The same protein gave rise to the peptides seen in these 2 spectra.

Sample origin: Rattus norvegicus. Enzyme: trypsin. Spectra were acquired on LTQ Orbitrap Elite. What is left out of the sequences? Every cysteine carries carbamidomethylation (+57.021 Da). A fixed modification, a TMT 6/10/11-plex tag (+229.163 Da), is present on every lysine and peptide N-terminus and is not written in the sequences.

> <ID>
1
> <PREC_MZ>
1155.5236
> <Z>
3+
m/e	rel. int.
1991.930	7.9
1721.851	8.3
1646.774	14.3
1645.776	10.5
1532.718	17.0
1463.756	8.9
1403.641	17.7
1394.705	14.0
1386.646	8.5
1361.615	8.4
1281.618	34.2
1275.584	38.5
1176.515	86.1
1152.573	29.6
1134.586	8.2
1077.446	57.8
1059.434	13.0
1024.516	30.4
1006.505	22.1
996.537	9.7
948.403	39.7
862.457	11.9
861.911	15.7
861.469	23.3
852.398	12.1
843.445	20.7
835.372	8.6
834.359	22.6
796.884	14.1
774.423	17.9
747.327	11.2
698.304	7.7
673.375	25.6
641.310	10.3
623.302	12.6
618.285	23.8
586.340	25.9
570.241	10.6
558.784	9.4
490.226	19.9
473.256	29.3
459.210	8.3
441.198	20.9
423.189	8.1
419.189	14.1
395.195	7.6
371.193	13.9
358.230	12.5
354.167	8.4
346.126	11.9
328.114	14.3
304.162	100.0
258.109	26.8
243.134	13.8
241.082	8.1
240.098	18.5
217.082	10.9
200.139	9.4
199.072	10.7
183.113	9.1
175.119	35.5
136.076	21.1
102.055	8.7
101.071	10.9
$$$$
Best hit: QDLSTSYQELS[+79.9663]EELEQVVENSEQADER (almost certain, 99%)
Marked peaks:
  175.119 y1
  304.162 y2
  419.189 y3
  490.226 y4
  618.285 y5
  747.327 y6
  834.359 y7
  948.403 y8
  1077.446 y9
  1176.515 y10
  1275.584 y11
  1403.641 y12
  1645.776 y14
  358.230 b1
  473.256 b2
  586.340 b3
  673.375 b4
  774.423 b5
  1024.516 b7
  1152.573 b8
  1281.618 b9
  1394.705 b10
  1059.434 y9-H2O
  843.445 b6-H2O
  1006.505 b7-H2O
  199.072 int SE-H2O
  217.082 int SE
  240.098 int QE-H2O
  243.134 int EL
  258.109 int QE
  371.193 int QEL
  101.071 imm Q
  102.055 imm E
  136.076 imm Y
  1646.774 y14 isotope

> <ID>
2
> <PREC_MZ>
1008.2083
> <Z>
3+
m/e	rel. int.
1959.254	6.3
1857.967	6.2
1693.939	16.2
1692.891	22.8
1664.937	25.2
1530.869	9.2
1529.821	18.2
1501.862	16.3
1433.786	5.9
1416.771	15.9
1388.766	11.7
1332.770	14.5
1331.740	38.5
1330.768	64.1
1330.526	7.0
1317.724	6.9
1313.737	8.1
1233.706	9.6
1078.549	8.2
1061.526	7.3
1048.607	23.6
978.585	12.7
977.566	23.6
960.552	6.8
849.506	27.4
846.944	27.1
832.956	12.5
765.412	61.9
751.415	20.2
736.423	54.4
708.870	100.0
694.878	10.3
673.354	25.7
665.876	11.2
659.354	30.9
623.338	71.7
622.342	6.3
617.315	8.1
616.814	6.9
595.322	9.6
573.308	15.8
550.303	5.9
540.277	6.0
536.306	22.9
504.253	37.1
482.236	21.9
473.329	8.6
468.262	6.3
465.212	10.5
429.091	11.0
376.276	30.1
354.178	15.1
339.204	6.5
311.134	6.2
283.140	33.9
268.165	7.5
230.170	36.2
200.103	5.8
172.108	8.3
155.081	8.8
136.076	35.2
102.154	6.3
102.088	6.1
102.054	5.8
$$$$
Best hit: EVDRYDAPGIALYPGQAQLLSCK (almost certain, 99%)
Marked peaks:
  376.276 y1
  536.306 y2
  623.338 y3
  736.423 y4
  849.506 y5
  977.566 y6
  1048.607 y7
  665.876 y10++
  573.308 b3
  504.253 b6++
  616.814 b9++
  673.354 b10++
  708.870 b11++
  1529.821 b12
  765.412 b12++
  1692.891 b13
  846.944 b13++
  155.081 int PG
  172.108 int QA-CO
  200.103 int QA
  268.165 int PGI
  283.140 int PGQ
  339.204 int APGI
  354.178 int PGQA
  482.236 int PGQAQ
  595.322 int PGQAQL
  102.054 imm E
  136.076 imm Y
  230.170 cleaved tag
  617.315 b9++ isotope

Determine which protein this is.
Proton-activated chloride channel (Pacc1, Q66H28).

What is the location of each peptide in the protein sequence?
QDLSTSYQELSEELEQVVENSEQADER (4-30), EVDRYDAPGIALYPGQAQLLSCK (107-129).

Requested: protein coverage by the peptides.
The coverage comes to 50 of 350 residues, or 14%.